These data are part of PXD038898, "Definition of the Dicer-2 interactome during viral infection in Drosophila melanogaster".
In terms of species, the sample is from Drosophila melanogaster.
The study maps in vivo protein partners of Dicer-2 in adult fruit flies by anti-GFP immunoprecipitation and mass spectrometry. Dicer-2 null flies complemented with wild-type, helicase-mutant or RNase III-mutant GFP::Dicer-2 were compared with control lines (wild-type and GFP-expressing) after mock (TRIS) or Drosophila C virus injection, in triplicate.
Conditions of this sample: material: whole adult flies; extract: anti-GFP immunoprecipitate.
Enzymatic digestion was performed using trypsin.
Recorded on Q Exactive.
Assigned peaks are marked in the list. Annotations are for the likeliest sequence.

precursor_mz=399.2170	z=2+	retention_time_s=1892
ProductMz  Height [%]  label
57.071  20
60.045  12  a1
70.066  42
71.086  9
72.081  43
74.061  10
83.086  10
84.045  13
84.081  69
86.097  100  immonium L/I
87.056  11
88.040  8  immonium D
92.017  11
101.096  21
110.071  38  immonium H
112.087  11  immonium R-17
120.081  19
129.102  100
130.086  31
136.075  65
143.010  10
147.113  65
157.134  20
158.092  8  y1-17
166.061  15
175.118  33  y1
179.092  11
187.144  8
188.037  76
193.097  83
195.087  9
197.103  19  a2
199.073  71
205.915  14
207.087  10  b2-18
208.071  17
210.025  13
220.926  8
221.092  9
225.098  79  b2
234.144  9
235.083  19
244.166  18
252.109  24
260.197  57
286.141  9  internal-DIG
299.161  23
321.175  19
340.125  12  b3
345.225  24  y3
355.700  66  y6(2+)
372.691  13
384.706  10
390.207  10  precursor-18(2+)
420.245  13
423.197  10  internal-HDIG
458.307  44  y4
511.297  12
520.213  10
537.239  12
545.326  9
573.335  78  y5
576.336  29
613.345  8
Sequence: SHDIGLR
Match confidence: 98%
Alternative assignments: none found
Mass error: +0.4 ppm
Bond coverage: 5 of 6
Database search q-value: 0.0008
Stretches of unproven order: G5-L6